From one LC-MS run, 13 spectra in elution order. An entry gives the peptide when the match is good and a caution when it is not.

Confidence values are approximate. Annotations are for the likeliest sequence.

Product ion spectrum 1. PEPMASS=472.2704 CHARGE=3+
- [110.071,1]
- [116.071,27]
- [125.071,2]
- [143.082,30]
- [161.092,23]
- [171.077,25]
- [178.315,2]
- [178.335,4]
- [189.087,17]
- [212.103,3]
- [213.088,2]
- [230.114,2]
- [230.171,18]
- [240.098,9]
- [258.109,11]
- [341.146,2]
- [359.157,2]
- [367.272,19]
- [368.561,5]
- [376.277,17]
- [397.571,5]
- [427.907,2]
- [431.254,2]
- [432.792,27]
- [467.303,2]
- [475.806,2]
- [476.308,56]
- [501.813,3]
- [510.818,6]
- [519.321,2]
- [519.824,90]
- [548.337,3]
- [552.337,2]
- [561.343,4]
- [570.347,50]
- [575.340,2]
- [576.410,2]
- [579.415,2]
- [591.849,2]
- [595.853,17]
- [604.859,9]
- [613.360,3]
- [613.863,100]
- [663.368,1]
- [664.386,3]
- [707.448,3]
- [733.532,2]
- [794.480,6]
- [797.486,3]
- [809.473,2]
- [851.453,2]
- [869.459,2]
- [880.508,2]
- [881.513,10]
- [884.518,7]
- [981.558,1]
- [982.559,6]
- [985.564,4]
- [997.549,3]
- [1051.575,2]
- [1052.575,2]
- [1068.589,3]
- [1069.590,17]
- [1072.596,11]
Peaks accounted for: none made
Putative IDs: none found

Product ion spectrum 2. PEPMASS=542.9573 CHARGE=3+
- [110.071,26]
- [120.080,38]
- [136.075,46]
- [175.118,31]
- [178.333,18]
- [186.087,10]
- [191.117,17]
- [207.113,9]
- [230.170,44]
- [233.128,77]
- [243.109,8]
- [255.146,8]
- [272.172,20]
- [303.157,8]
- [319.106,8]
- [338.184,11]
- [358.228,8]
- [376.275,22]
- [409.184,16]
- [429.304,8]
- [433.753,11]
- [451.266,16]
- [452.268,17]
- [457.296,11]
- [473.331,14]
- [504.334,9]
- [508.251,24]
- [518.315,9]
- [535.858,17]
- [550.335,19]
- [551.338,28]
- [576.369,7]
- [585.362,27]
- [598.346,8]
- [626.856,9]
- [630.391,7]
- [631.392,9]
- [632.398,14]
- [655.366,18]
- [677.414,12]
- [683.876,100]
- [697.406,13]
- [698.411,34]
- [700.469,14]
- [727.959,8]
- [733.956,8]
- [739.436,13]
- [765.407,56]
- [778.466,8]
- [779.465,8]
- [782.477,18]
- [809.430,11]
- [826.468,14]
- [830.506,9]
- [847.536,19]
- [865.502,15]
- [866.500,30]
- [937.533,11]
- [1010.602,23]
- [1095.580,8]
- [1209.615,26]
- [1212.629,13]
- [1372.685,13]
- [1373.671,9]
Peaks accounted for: none made
Putative IDs: unassigned

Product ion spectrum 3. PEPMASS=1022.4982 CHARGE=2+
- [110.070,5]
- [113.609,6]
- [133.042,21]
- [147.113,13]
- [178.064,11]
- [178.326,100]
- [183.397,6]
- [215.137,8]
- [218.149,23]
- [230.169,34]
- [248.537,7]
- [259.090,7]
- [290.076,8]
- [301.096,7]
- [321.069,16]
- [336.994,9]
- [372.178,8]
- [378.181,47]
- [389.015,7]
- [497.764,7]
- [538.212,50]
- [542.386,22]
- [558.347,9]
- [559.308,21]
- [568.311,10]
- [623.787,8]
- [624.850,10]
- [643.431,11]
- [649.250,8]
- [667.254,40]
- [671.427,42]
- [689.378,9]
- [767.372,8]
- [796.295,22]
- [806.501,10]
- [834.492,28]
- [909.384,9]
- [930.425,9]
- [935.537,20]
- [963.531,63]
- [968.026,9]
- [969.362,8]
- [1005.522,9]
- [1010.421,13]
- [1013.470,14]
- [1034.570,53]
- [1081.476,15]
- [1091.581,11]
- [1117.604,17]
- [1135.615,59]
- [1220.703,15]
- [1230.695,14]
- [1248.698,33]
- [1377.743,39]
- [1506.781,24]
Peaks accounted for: none made
Putative IDs: unassigned

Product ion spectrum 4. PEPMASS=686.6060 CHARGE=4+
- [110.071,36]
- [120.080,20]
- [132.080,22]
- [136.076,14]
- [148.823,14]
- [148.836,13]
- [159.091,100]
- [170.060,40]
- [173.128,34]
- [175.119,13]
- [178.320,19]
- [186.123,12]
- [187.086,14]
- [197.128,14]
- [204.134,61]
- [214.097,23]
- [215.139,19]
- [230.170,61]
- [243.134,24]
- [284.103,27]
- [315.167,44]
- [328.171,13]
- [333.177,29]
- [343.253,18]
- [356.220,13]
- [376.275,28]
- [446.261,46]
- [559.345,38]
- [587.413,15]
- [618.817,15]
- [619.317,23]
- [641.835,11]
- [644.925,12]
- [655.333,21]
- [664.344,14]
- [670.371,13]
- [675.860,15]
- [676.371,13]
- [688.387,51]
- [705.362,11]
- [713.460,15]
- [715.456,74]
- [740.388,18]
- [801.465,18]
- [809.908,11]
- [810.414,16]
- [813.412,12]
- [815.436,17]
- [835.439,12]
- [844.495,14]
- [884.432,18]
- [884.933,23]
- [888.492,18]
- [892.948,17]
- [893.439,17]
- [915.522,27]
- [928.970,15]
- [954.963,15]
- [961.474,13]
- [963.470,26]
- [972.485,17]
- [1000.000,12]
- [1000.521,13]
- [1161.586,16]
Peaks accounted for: none made
Putative IDs: no confident match

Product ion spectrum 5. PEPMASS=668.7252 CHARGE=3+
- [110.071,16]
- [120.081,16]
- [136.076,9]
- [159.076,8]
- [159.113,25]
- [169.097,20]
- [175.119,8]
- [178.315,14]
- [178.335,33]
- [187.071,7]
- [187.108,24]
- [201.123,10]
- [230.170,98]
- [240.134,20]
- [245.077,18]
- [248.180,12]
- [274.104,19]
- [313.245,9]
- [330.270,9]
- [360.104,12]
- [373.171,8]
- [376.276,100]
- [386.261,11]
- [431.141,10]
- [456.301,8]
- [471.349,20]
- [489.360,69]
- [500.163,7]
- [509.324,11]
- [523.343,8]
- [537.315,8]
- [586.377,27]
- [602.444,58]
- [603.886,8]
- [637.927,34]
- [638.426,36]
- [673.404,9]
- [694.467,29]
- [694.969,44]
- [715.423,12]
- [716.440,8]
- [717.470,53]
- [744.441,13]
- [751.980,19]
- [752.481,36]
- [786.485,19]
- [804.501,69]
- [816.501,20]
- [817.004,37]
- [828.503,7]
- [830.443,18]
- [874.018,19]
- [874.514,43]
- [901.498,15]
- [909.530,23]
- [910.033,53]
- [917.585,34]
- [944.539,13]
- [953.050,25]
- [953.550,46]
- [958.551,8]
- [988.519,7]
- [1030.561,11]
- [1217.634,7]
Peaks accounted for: none made
Putative IDs: unassigned

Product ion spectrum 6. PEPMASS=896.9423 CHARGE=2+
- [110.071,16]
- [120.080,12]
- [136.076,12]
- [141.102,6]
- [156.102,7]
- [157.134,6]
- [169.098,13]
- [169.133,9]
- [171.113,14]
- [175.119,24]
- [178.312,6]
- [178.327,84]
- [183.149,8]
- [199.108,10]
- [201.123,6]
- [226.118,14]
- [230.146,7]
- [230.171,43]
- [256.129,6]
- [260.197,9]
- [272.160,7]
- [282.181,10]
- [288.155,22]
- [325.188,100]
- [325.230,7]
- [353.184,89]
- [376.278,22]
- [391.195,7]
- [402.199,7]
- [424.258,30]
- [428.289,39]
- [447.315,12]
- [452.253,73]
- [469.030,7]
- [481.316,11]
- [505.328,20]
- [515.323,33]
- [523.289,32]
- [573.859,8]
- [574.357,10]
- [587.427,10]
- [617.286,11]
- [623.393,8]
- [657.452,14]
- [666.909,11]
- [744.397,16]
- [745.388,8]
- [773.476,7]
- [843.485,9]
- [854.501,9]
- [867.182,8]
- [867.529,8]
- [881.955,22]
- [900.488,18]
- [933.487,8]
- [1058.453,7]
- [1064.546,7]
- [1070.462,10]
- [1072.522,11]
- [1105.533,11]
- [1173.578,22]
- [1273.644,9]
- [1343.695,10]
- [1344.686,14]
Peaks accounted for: none made
Putative IDs: unidentified

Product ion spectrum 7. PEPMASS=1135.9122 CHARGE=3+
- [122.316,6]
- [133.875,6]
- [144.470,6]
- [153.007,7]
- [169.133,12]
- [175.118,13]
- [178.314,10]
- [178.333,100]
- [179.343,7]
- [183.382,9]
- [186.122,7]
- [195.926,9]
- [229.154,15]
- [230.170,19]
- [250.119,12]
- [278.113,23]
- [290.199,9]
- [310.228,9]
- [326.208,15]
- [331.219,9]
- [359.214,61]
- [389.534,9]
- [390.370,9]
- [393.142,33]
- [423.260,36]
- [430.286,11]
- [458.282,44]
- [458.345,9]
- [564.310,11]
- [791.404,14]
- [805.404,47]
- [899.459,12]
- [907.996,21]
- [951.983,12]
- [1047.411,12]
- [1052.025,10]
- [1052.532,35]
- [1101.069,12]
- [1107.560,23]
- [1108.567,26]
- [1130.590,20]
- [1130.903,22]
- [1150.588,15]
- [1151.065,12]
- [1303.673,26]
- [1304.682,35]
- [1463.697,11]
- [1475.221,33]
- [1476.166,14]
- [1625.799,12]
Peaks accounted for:
* 175.118 = y(1)
* 230.170 = cleaved tag
* 331.219 = a(1)
* 359.214 = b(1)
* 430.286 = a(2)
* 458.282 = b(2)
* 805.404 = b(13)++
* 899.459 = b(7)
* 951.983 = b(16)++
* 1052.025 = b(18)++
* 1107.560 = y(9)
* 1108.567 = b(9)-H2O
* 1303.673 = y(11)
* 1304.682 = y(11) iso1
* 1463.697 = b(12)-NH3
Putative IDs:
* [+229.1629]-EVPGSEAARPEQEPPVAEPVPVC[+57.0215]TIFSQR, highly likely

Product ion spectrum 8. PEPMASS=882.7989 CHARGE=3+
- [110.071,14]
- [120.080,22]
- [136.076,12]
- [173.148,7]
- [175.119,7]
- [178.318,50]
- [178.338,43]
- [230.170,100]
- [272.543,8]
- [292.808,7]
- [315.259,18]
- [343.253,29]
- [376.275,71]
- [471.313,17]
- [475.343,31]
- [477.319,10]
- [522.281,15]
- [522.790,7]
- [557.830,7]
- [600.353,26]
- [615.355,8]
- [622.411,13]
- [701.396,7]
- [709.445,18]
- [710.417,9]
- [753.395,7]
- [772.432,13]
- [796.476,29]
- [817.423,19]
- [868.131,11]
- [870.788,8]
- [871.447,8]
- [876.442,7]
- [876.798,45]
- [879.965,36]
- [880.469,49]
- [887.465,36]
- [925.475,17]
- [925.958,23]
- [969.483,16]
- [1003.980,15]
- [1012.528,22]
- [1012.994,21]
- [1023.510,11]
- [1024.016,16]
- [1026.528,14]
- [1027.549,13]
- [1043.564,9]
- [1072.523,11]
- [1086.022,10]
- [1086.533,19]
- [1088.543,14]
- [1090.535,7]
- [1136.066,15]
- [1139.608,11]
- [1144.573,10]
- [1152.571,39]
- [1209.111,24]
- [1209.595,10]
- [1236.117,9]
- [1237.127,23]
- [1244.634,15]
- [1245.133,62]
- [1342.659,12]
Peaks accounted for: none made
Putative IDs: unassigned

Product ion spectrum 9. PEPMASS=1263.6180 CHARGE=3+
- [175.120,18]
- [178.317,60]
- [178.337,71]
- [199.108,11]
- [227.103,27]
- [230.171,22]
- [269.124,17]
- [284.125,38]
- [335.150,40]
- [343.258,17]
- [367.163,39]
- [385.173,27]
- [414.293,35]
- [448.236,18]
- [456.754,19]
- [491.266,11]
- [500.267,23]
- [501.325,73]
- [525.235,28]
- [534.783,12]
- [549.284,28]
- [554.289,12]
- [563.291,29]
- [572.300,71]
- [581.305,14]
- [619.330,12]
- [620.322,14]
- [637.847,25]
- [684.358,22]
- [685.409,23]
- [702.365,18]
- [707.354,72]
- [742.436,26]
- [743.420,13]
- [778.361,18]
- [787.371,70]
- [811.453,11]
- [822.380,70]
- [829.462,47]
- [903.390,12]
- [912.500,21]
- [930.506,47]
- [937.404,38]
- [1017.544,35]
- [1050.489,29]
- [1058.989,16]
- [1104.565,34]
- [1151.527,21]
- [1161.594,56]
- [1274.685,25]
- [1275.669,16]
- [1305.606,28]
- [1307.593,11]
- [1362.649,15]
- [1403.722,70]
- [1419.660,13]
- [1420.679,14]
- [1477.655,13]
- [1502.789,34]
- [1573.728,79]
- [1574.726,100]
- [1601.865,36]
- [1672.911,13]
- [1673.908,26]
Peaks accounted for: none made
Putative IDs: no reliable match
Some peaks fit a peptide that may have been co-isolated: [+229.1629]-LASPSGSTSSGLEVVAPEGTSAPGGGPGTLDDSATIC[+57.0215]R/3 at m/z 1263.29, with y(1) 175.120, y(2) 335.150, b(2) 414.293, y(3) 448.236, b(3) 501.325, y(4) 549.284, y(5) 620.322, b(5) 685.409, y(6) 707.354, y(7) 822.380, b(7) 829.462, b(8) 930.506, y(8) 937.404, b(9) 1017.544, y(9) 1050.489, b(11) 1161.594, b(12) 1274.685, y(12) 1305.606, b(13) 1403.722, y(14) 1419.660, b(14) 1502.789, y(16) 1573.728, b(15) 1601.865

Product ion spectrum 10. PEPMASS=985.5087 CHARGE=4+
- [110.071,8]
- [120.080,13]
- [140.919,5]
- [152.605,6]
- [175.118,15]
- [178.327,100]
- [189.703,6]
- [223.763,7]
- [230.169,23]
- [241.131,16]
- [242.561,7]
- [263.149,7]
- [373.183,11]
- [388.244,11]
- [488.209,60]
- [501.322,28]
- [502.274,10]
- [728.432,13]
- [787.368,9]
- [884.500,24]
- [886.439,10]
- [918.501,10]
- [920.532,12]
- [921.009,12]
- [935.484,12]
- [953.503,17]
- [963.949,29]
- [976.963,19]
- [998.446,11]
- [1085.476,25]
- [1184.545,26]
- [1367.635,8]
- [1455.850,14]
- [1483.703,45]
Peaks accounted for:
* 120.080 = Imm-F
* 175.118 = y(1)
* 230.169 = cleaved tag
* 501.322 = b(3)
* 502.274 = y(4)
* 728.432 = y(11)++
* 884.500 = y(14)++
* 1455.850 = y(11)
Putative IDs:
* [+229.1629]-SALPYSSFSSDQGLGESSAAPSQPITAVK[+229.1629]DMPVR, about even

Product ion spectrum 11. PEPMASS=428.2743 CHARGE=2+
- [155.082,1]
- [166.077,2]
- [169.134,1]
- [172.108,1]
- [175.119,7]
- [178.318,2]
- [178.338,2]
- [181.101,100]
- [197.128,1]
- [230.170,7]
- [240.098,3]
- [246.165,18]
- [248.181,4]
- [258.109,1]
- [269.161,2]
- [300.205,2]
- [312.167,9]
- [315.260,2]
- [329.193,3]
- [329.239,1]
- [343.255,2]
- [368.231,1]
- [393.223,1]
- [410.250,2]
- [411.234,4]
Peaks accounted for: none made
Putative IDs: unidentified

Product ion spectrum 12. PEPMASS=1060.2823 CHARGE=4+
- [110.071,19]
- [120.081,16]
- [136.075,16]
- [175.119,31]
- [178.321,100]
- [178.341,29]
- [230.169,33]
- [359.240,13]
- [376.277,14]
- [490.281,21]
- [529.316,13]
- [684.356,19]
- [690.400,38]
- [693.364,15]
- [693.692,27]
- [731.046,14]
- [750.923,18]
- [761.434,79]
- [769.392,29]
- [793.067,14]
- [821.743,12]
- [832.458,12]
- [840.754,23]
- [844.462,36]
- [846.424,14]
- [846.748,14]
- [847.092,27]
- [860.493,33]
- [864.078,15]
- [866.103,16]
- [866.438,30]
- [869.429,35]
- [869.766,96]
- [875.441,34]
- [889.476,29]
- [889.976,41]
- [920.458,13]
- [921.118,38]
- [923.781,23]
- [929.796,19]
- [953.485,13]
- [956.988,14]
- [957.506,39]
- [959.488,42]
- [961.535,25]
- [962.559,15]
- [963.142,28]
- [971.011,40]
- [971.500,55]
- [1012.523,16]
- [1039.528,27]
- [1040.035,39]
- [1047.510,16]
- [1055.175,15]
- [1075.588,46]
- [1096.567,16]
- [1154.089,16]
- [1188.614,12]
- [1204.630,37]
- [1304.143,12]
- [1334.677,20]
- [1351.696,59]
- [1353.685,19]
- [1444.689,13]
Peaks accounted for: none made
Putative IDs: unknown
Some peaks fit a peptide that may have been co-isolated: [+229.1629]-GLEVTDDSPK[+229.1629]YNYHLDSSGSYVFENTVATVMALR/4 at m/z 1060.03, with y(1) 175.119, y(3) 359.240, y(4) 490.281, b(3) 529.316, y(6) 690.400, y(7) 761.434, b(6) 844.462, b(7) 959.488, y(10) 1075.588, y(11) 1204.630, y(12) 1351.696

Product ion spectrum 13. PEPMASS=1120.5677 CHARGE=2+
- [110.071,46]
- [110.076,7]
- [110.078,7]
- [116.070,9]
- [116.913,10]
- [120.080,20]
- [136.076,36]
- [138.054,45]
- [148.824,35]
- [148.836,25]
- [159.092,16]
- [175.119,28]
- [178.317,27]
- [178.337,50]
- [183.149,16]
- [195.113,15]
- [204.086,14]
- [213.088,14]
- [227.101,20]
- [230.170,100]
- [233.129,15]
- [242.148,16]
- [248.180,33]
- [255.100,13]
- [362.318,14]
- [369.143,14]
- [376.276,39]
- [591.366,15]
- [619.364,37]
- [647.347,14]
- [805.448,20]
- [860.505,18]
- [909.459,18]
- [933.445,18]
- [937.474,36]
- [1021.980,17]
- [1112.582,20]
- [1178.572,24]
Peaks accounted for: none made
Putative IDs: none found

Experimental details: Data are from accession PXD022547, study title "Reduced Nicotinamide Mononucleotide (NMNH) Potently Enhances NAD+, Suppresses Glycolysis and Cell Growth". The biological material was derived from Homo sapiens. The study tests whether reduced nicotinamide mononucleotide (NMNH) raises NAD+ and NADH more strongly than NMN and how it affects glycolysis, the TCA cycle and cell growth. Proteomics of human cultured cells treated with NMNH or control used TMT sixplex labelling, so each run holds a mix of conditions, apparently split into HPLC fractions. The sample: material: cultured cells. Peptides were produced with trypsin as the protease. MS/MS on Orbitrap Fusion Lumos, fragmentation by HCD.